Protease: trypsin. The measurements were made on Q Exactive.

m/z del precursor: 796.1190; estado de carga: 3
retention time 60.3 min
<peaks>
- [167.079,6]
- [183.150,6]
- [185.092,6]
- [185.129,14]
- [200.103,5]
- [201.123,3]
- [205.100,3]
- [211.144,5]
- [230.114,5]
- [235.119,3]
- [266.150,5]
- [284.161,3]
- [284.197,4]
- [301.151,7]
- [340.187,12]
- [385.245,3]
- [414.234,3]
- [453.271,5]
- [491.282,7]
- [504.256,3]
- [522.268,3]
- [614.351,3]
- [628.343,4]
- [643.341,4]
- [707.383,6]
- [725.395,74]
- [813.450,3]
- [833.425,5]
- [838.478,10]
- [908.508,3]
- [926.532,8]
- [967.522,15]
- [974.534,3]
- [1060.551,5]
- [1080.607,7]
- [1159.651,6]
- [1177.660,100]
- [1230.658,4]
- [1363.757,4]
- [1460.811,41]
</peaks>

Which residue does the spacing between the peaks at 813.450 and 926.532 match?
Subtraction gives 113.082, which matches the residue mass of leucine or isoleucine (L/I) (113.084).

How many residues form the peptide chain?
Length: 23 residues.

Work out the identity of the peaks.
491.282,y5
628.343,y6 +H
725.395,y7 +P
838.478,y8 +I
967.522,y9 +E
1080.607,y10 +L
1177.660,y11 +P
1363.757,y13 +SV
1460.811,y14 +P
185.129,b2 +AL
284.197,b3 +V
385.245,b4 +T
614.351,b6 +QT
813.450,b8 +AQ
926.532,b9 +L
707.383,y7-H2O
1159.651,y11-H2O
183.150,LP-CO internal
185.092,PS internal
200.103,AQ internal
201.123,VT internal
211.144,LP internal
230.114,TQ internal
235.119,PH internal
266.150,PSV-H2O internal
284.161,PSV internal
301.151,QTA internal
340.187,PLE internal
414.234,TAQL internal
453.271,PLEI internal
522.268,PHSSL internal

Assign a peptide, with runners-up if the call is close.
ALVTQTAQLPSVPLEIPHSSLGK (prob. 99%)

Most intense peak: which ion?
The signal at m/z 1177.660 corresponds to y11, namely the last 11 residues (PLEIPHSSLGK), charge 1+.